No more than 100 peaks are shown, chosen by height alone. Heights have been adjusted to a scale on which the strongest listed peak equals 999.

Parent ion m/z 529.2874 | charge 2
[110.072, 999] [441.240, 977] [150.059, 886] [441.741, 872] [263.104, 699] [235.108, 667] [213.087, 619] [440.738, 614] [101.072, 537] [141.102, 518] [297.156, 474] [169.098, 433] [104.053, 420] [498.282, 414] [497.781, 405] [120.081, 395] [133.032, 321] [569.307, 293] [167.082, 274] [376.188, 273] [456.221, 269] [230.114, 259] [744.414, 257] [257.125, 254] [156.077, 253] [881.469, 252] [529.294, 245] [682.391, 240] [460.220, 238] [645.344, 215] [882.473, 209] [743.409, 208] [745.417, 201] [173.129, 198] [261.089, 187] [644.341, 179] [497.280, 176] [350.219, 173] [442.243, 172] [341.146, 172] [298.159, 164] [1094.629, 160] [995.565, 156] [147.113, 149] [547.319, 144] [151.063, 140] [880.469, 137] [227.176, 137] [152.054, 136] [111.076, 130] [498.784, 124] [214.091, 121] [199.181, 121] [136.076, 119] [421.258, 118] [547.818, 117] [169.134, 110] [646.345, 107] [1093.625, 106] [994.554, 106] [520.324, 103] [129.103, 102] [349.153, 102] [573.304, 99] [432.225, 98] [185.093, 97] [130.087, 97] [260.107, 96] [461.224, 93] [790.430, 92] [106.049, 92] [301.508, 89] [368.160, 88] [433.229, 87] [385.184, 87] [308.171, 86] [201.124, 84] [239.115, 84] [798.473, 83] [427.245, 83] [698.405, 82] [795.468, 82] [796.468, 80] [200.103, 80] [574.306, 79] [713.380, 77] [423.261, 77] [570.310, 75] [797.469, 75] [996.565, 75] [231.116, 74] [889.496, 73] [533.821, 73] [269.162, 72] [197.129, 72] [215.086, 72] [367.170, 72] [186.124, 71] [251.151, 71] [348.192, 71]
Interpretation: DFLLLAQTH
ID confidence: very strong
Alternatives: none
Theoretical neutral mass: 1056.5604 Da | Explained intensity: 27% | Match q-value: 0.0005 | Observed mass: 1056.560 Da | Peptide ends: one end was not made by the enzyme | Residues the ladder does not order: D1-F2
Assigned peaks: 156.077 (y1) | 257.125 (y2) | 385.184 (y3) | 456.221 (y4) | 569.307 (y5) | 682.391 (y6) | 795.468 (y7) | 263.104 (b2) | 376.188 (b3) | 239.115 (y2-H2O) | 367.170 (y3-H2O) | 368.160 (y3-NH3) | 235.108 (a2) | 348.192 (a3) | 101.072 (imm Q) | 110.072 (imm H) | 120.081 (imm F) | 111.076 (imm H M+1) | 570.310 (y5 M+1) | 796.468 (y7 M+1) | 797.469 (y7 M+2)

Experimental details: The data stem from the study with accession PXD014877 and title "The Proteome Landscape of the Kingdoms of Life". Sample details: organism: Gallus gallus; fraction: high-pH fraction 7. Digestion: trypsin. Data were collected with HCD fragmentation on Q Exactive.